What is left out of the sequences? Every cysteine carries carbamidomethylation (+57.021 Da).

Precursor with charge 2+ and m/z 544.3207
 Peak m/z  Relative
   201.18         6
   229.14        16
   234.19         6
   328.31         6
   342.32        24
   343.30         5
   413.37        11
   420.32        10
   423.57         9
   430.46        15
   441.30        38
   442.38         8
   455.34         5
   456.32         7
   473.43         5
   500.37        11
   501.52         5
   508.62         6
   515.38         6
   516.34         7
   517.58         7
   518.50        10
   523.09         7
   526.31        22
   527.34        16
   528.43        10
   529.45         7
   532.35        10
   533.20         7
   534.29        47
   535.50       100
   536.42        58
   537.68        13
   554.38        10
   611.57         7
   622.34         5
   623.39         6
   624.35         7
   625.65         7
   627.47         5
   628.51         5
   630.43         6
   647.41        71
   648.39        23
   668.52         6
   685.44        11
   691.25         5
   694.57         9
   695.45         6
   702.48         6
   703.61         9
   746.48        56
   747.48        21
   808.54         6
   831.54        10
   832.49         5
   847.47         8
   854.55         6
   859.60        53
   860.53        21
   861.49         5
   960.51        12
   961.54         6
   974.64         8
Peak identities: 201.18: a2 | 229.14: b2 | 234.19: y2 | 342.32: b3 | 413.37: a4 | 420.32: y4 | 430.46: y8++ | 441.30: b4 | 442.38: b4 iso1 | 516.34: y5-H2O | 534.29: y5 | 535.50: parent-H2O++ | 554.38: b5 | 630.43: y6-NH3 | 647.41: y6 | 648.39: y6 iso1 | 668.52: b6 | 746.48: y7 | 747.48: y7 iso1 | 854.55: b8 | 859.60: y8 | 860.53: y8 iso1 | 974.64: y9
Plausible peptides:
- IDIVLNSVSK	0.90
- IDIVINSVSK	0.10
Mass alone cannot separate the I and L versions.
Elemental formula: C48H86N12O16 | Error: -1.5 ppm | Intensity explained: 61% | Bond coverage: 7 of 9 | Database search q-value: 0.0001 | Order not fixed by the main ion series: S7-V8, S9-K10

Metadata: Organism of origin: Magallana gigas. The sample: material: gill mitochondria; extract: phosphoprotein-enriched mitochondrial proteins. Proteins were subjected to digestion with trypsin. Fragment m/z values are accurate only to about 0.5.